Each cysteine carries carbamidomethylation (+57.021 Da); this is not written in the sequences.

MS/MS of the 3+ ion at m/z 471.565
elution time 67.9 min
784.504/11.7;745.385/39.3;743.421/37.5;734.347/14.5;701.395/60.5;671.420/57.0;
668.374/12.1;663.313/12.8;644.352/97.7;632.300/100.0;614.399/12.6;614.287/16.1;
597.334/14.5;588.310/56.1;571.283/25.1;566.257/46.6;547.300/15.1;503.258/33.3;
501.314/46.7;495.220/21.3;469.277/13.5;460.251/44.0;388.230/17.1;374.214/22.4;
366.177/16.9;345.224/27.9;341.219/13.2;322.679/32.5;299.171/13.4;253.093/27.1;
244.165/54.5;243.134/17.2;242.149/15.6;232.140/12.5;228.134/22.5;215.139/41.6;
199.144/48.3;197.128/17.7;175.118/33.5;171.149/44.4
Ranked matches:
* DHIEAIANW[Trp->Kynurenin]DPK, fairly confident
Calculated monoisotopic mass: 1411.6732 Da; Share of listed intensity explained: 15%; Bonds covered: 7 of 11; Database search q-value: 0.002; Protein match: Aconitate hydratase A (acn, O53166); Taxon: Mycobacterium tuberculosis; Order not shown by the fragments: D1-H2, N8-D10, P11-K12
Labelled peaks: 244.165 [y2]; 253.093 [b2]; 366.177 [b3]; 495.220 [b4]; 566.257 [b5]; 663.313 [y5]; 734.347 [y6]

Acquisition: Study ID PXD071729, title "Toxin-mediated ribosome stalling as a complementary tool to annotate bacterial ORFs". Species: Mycobacterium tuberculosis H37Rv. enzyme=trypsin. MS instrument: Orbitrap Eclipse.